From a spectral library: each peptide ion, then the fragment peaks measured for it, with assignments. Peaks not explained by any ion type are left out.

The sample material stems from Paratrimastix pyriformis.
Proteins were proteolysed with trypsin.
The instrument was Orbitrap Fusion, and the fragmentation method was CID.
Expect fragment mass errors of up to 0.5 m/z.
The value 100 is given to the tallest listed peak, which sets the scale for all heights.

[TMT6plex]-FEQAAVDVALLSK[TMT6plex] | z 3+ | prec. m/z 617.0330
376.3	52	y1
377.2	4	b1
463.3	36	y2
464.2	4	y2 13C
545.4	13	b8++
558.3	3	y3-H2O
576.3	11	y3
577.5	1	y3 13C
580.9	31	b9++
637.4	38	b10++
689.4	3	y4
694.0	68	b11++
737.5	100	b12++
990.6	2	b7
Conf.: very high, 99%

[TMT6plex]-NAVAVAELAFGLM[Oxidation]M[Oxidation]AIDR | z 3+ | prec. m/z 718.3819
290.2	24	y2
403.3	24	y3
474.3	9	y4
499.3	67	b8++
514.3	9	b3
534.8	100	b9++
543.2	19	y9++
567.3	7	b4-H2O
585.5	13	b4
608.5	24	b10++
621.1	20	y5
626.3	7	y11-H2O++
635.6	9	y11++
636.8	42	b11++
666.3	8	b5-H2O
684.5	35	b5
768.3	21	y6
884.3	37	b7
932.4	18	b16++
938.4	77	y8
1068.7	14	b9
1069.7	7	b9 13C
1085.5	26	y9
1215.7	8	b10
Conf.: very high, 99%